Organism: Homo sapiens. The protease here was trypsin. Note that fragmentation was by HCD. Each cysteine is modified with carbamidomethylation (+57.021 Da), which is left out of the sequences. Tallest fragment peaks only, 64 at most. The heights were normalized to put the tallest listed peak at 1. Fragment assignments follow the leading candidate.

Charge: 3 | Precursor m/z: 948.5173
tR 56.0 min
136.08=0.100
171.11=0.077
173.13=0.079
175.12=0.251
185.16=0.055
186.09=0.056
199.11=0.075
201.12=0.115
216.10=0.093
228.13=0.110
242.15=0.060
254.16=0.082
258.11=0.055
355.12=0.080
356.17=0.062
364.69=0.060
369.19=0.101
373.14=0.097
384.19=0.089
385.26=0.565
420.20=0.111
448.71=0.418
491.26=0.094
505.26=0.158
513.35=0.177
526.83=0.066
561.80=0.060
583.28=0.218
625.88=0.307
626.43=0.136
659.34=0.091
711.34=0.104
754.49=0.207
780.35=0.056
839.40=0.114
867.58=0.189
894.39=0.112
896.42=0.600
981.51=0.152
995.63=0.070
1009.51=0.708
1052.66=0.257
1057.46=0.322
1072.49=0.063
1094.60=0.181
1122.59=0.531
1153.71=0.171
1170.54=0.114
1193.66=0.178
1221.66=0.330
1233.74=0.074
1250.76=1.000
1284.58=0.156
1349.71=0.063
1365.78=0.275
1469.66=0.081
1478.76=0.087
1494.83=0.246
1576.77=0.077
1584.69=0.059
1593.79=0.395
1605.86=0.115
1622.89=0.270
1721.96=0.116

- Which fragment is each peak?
  175.12 y1, 385.26 y3, 513.35 y4, 626.43 y5, 754.49 y6, 867.58 y7, 995.63 y8, 1052.66 y9, 526.83 y9++, 1153.71 y10, 1250.76 y11, 625.88 y11++, 1365.78 y12, 1494.83 y13, 1622.89 y14, 1721.96 y15, 254.16 b2, 369.19 b3, 583.28 b5, 711.34 b6, 356.17 b6++, 839.40 b7, 420.20 b7++, 896.42 b8, 448.71 b8++, 1009.51 b9, 505.26 b9++, 1122.59 b10, 561.80 b10++, 1221.66 b11, 1349.71 b12, 1478.76 b13, 1593.79 b14, 1233.74 y11-NH3, 1605.86 y14-NH3, 1576.77 b14-NH3, 981.51 a9, 1094.60 a10, 1193.66 a11, 171.11 int. GL, 186.09 int. QG, 199.11 int. PT, 228.13 int. VQ, 242.15 int. QL, 258.11 int. QE, 355.12 int. QED-H2O, 373.14 int. QED, 384.19 int. PTGQ

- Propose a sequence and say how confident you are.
  RPDVDQQGLLVQEDPTGQLQLKPLR - 99%

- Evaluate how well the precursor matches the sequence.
  The theoretical value, m/z 948.5173, yields a relative error of 0.0 ppm.